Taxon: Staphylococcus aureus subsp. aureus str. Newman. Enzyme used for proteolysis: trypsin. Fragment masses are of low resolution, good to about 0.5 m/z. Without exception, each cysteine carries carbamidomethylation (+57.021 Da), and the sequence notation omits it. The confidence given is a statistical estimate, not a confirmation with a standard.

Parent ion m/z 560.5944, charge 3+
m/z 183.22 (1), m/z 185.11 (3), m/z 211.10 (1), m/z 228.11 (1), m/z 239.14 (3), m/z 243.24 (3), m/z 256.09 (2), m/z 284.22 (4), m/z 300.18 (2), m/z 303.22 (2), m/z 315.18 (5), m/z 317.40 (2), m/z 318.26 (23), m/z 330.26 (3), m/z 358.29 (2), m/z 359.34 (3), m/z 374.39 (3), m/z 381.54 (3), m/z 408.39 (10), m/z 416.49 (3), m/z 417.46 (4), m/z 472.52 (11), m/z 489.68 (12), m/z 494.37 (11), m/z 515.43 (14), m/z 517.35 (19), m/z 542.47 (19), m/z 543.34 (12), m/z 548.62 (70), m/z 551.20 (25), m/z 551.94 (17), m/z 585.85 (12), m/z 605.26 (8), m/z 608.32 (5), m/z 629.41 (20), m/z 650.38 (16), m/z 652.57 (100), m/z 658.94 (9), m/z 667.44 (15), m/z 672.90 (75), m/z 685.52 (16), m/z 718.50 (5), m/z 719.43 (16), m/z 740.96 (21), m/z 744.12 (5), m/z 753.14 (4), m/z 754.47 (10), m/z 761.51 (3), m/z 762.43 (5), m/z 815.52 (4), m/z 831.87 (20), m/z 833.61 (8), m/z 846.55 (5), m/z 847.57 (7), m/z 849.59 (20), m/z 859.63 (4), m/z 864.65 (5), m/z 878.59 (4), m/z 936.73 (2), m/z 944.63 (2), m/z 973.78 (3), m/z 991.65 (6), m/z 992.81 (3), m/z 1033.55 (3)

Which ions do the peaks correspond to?
318.26 y2, 605.26 y5, 303.22 y5^2, 719.43 y6, 847.57 y7, 1033.55 y8, 517.35 y8^2, 585.85 y9^2, 667.44 y10^2, 740.96 y11^2, 494.37 y11^3, 833.61 b6, 417.46 b6^2, 300.18 y2-H2O, 629.41 b5-H2O, 408.39 b6-H2O^2, 672.90 b11-H2O^2, 754.47 b12-H2O^2

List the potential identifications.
{"QAFYHWQNSAEYK[Label:13C(6)15N(2)]": "99%"}

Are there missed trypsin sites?
No.

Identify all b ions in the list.
b6.